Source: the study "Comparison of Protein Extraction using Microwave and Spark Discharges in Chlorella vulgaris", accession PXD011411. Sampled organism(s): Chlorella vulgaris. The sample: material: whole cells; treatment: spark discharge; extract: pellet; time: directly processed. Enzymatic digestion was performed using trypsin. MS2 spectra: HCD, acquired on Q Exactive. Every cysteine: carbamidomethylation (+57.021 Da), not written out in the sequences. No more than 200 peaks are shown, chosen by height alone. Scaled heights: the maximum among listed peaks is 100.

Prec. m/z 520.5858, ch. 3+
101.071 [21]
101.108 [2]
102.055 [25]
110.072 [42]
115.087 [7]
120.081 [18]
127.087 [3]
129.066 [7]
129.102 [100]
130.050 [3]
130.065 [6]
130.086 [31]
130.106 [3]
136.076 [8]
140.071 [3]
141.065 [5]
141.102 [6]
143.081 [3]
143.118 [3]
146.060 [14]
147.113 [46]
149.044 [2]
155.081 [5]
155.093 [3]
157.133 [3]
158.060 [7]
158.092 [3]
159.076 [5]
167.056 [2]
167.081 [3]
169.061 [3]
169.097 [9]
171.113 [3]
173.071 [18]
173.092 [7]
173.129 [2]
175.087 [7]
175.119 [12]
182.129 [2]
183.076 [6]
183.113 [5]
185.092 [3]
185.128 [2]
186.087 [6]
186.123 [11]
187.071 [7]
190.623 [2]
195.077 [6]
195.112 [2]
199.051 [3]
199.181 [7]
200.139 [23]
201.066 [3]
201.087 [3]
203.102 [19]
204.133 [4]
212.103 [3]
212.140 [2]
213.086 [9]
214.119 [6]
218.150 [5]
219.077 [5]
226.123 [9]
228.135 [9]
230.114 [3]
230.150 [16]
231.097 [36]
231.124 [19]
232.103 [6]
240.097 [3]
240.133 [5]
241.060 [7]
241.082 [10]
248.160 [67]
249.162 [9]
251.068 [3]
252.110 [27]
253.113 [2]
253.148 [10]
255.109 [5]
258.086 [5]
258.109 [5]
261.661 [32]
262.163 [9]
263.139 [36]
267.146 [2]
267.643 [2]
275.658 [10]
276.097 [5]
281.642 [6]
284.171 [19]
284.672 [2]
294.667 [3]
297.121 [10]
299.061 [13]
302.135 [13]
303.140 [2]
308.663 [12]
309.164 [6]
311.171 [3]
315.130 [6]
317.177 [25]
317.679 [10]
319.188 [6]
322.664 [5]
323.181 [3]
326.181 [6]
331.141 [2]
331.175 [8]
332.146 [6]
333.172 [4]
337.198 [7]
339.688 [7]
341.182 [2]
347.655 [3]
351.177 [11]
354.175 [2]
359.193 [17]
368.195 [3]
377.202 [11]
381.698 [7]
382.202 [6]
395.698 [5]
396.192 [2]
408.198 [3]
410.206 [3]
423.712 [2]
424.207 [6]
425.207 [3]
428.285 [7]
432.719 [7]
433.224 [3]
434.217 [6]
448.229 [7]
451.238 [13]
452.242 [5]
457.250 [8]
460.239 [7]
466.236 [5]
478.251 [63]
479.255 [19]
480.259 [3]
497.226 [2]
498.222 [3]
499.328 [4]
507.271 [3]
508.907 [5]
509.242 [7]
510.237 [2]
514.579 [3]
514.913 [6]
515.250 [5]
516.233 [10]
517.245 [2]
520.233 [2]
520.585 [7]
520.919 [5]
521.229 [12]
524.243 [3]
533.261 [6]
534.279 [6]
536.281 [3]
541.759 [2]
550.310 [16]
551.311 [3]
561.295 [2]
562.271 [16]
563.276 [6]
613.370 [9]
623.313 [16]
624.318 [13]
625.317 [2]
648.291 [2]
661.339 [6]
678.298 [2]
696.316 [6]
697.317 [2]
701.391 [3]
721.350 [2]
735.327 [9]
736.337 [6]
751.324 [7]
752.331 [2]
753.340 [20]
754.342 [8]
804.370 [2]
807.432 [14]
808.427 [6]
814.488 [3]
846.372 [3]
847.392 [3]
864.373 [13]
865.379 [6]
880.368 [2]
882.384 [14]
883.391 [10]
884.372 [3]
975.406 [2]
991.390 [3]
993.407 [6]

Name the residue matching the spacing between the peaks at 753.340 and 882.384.
Here the gap is 129.044, a match for glutamate (E) with its residue mass of 129.043.

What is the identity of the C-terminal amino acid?
Lysine (K).

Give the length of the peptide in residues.
The peptide is 13 residues long.

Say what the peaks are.
y1-H2O (129.102); y2 (248.160); y4 (478.251); y1 (147.113); imm H (110.072); y1-NH3 (130.086); imm E (102.055); b2 (200.139); imm Q (101.071); y6 (753.340); y4+i (479.255); y3-H2O (359.193); b5 (550.310); y2-H2O (230.150); y7 (882.384); b4 (451.238); y7-H2O (864.373); y3 (377.202); internal-HNV (351.177); internal-QEG-H2O (297.121); b5²⁺ (275.658); y7+i (883.391); y6-H2O (735.327); y2+i (249.162); b4²⁺ (226.123); b6-NH3²⁺ (331.175); y6+i (754.342); parent³⁺ (520.585); b8²⁺ (432.719); b3 (337.198); b6²⁺ (339.688); y4-H2O (460.239); internal-TET (332.146); b4-NH3 (434.217); b3-H2O (319.188); parent-NH3³⁺ (514.913); y8-NH3 (993.407); b6-NH3 (661.339); y7-H2O+i (865.379); b8-NH3²⁺ (424.207); y5 (696.316); internal-QEG (315.130); y6-H2O+i (736.337); b2-NH3 (183.113); parent-NH3³⁺+i (515.250); b7-NH3²⁺ (395.698); parent³⁺+i (520.919); b4+i (452.242); b5+i (551.311); b8²⁺+i (433.224); y4+2i (480.259); parent-H2O³⁺ (514.579); imm K (101.108); b5-NH3²⁺ (267.146); b11-NH3²⁺ (648.291); y5+i (697.317); b8-H2O²⁺ (423.712); b2-H2O (182.129); b9²⁺ (541.759)

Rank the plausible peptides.
AKHNVQEGW[Dioxidation]TETK
Reliability: 0.90
Other possibilities: none